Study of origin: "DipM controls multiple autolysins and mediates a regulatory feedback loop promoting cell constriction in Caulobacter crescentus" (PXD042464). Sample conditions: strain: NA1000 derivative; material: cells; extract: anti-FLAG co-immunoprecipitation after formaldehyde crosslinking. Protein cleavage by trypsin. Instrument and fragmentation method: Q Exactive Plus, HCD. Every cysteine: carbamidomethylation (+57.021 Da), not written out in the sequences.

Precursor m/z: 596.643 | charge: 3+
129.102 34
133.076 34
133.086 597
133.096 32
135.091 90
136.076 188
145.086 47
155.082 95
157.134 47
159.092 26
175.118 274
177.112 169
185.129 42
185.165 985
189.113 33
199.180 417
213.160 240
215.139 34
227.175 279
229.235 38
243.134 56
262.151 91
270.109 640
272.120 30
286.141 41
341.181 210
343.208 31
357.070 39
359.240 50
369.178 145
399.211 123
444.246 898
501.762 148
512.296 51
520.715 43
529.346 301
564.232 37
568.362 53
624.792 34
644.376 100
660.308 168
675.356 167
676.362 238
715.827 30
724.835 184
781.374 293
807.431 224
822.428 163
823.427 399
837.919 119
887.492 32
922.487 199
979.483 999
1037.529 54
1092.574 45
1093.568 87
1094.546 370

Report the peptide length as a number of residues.
Length: 15 residues.

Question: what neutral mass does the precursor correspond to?
1786.907 Da, the result of (m/z minus 1.00728) times 3.

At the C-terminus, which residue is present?
Arginine (R).

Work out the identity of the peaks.
175.118 y1; 343.208 y3; 887.492 y7; 444.246 y7^2; 501.762 y8^2; 624.792 y10^2; 660.308 y11^2; 724.835 y12^2; 781.374 y13^2; 837.919 y14^2; 227.175 b2; 715.827 y12-18^2; 199.180 a2; 136.076 immonium Y

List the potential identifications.
ILLEAMDDPYQRPAR (prob. 99%)